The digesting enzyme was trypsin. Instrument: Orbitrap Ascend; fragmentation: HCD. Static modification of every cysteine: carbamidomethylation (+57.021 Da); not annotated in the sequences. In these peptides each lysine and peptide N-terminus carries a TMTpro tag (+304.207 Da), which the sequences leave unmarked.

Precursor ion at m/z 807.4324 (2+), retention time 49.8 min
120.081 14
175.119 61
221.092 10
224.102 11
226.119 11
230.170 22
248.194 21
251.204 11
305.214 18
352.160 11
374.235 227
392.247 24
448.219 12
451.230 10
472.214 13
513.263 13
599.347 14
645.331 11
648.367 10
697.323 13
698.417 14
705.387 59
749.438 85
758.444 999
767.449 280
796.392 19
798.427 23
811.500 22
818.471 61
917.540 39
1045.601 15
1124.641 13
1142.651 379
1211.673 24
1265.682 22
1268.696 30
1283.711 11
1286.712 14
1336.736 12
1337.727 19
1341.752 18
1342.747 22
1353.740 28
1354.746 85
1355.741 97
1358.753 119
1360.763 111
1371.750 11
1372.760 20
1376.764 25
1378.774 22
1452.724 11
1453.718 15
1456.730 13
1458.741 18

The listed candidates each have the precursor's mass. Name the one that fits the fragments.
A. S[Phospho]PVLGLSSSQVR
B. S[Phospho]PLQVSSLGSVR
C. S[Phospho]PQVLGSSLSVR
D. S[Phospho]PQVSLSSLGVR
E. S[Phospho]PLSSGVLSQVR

(C)

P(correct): 99%
Assigned peaks: {"175.12": "y1", "648.37": "y6", "705.39": "y7", "818.47": "y8", "917.54": "y9", "1045.60": "y10", "1142.65": "y11", "472.21": "b1", "697.32": "b3", "796.39": "b4", "1124.64": "y11-18", "599.35": "b3-98", "698.42": "b4-98", "811.50": "b5-98", "758.44": "precursor-98^2", "798.43": "precursor-18^2", "226.12": "int PQ", "305.21": "cleaved tag"}